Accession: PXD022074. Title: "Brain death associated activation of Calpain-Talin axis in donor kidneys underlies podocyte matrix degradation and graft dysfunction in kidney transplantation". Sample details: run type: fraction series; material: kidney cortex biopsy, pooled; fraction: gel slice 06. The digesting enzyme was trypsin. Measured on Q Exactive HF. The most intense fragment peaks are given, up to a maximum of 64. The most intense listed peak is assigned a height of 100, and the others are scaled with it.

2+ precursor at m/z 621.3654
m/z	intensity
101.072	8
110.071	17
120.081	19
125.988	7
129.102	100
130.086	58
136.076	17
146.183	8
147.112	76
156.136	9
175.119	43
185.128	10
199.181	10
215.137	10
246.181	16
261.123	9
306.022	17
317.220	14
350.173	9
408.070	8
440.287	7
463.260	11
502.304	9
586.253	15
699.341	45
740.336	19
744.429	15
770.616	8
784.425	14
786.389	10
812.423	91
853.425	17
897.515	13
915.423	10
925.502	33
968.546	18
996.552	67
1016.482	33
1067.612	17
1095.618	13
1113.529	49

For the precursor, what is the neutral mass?
Neutral mass = 2 × (m/z − 1.00728) = 1240.716 Da.

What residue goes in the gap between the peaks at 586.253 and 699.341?
The residue mass of leucine or isoleucine (L/I) is 113.084, which matches the gap of 113.088.

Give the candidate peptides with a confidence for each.
GREQDLILAVK, very strong, 99%

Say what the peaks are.
immonium Q 101.072, y1-H2O 129.102, y1-NH3 130.086, y1 147.112, internal LA 185.128, y2 246.181, y3 317.220, b6 2+ 350.173, b8 2+ 463.260, b5 586.253, b6 699.341, a7 784.425, b7 812.423, a8 897.515, b8 925.502, a9 968.546, b9 996.552, b10 1095.618

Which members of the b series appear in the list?
b5, b6, b7, b8, b9 and b10.

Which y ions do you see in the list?
y1, y2 and y3.

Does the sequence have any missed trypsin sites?
n = 1; after R2.